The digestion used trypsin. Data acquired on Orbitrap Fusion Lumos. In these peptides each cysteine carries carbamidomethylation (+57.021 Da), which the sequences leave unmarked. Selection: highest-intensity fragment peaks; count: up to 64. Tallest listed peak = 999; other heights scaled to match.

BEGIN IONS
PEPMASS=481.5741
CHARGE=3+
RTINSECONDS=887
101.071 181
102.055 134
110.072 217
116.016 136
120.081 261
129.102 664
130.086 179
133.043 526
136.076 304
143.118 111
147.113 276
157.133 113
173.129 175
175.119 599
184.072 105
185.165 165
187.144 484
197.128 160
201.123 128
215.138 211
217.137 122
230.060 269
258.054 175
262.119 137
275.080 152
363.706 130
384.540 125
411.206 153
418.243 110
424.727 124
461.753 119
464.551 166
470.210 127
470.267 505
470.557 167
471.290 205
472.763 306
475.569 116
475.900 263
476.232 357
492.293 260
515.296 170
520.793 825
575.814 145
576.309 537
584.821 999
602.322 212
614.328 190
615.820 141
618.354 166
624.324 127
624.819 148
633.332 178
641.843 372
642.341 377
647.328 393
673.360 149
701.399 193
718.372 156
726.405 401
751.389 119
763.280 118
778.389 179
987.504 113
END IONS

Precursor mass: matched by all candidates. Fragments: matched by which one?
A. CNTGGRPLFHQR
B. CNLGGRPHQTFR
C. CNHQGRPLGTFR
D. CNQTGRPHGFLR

D
Matched b and y ion counts: 4 for A, 4 for B, 4 for C and 9 for D.

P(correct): 0.99
Peak identities: 175.12 [y1 +R], 492.29 [y4 +GFL], 726.41 [y6 +PH], 363.71 [y6++], 470.27 [y8++ +GR], 520.79 [y9++ +T], 584.82 [y10++ +Q], 641.84 [y11++ +N], 275.08 [b2 +CN], 418.24 [y3-NH3], 461.75 [y8-NH3++], 575.81 [y10-H2O++], 576.31 [y10-NH3++], 633.33 [y11-NH3++], 258.05 [b2-NH3], 133.04 [a1], 475.57 [parent-H2O+++], 475.90 [parent-NH3+++], 101.07 [Q immonium], 110.07 [H immonium], 120.08 [F immonium], 476.23 [parent-NH3+++ isotope], 642.34 [y11++ isotope]